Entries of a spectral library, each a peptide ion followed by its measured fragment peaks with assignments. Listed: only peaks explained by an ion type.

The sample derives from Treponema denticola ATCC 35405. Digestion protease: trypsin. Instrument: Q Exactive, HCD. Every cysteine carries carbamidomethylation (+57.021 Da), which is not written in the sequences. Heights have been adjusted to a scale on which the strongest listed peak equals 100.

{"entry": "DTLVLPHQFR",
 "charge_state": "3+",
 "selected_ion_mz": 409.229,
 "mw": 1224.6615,
 "data": [[120.081,14,"immonium F"],[158.092,9,"y1-NH3"],[175.119,29,"y1"],[183.150,2,"int. LP-CO"],[185.165,78,"int. LV-CO"],[187.144,17,"int. TL-CO"],[189.087,50,"a2"],[197.129,8,"int. TL-H2O"],[199.072,14,"b2-H2O"],[207.124,6,"int. PH-CO"],[211.144,4,"int. LP"],[213.160,30,"int. LV"],[215.139,5,"int. TL"],[217.082,16,"b2"],[235.119,40,"int. PH"],[266.125,10,"int. HQ"],[294.156,64,"y4(2+)"],[312.155,7,"b3-H2O"],[322.188,11,"y2"],[334.172,4,"y5-NH3(2+)"],[342.683,71,"y5(2+)"],[363.177,10,"int. PHQ"],[399.224,4,"y6(2+)"],[432.236,2,"y3-H2O"],[433.219,7,"y3-NH3"],[450.246,43,"y3"],[570.282,6,"y4-NH3"],[587.305,42,"y4"],[667.325,7,"y5-NH3"],[684.358,100,"y5"],[797.441,20,"y6"],[896.511,4,"y7"]]}
ID confidence: 99%

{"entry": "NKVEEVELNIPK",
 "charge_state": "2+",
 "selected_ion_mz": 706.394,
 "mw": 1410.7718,
 "data": [[129.102,100,"y1-H2O"],[130.087,9,"y1-NH3"],[147.113,26,"y1"],[201.124,5,"int. VE-CO"],[225.137,8,"b2-H2O"],[226.119,43,"b2-NH3"],[226.154,18,"y2-H2O"],[228.134,9,"int. LN"],[229.118,14,"int. VE"],[243.146,35,"b2"],[244.166,91,"y2"],[259.091,5,"int. EE"],[324.203,13,"b3-H2O"],[325.186,10,"b3-NH3"],[339.168,7,"int. ELN-H2O"],[340.150,8,"int. VEE-H2O"],[342.214,32,"b3"],[357.177,12,"int. ELN"],[357.249,7,"y3"],[358.160,16,"int. VEE"],[453.238,6,"b4-H2O"],[456.247,7,"int. VELN"],[457.230,4,"int. VEEV"],[470.262,4,"int. ELNI"],[471.249,5,"b4"],[487.204,9,"int. EEVE"],[582.281,5,"b5-H2O"],[584.378,6,"y5"],[600.293,12,"b5"],[671.374,5,"a6"],[699.364,9,"b6"],[713.423,5,"y6"],[812.495,4,"y7"],[941.512,8,"b8"],[1055.533,5,"b9"],[1070.574,12,"y9"],[1169.644,7,"y10"]]}
ID confidence: 99%

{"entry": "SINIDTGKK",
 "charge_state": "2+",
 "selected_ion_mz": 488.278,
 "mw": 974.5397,
 "data": [[129.102,33,"y1-H2O"],[130.086,6,"y1-NH3"],[147.113,7,"y1"],[173.129,100,"a2"],[183.113,3,"b2-H2O"],[186.124,11,"int. GK"],[200.140,11,"int. IN-CO"],[201.123,12,"b2"],[228.135,7,"int. IN"],[275.208,6,"y2"],[287.172,4,"a3"],[315.167,5,"b3"],[332.229,5,"y3"],[343.161,3,"int. NID"],[402.198,1,"int. DTGK"],[433.277,18,"y4"],[530.294,3,"y5-H2O"],[548.305,13,"y5"],[661.389,6,"y6"],[757.419,2,"y7-H2O"],[758.402,4,"y7-NH3"],[775.433,24,"y7"]]}
ID confidence: 99%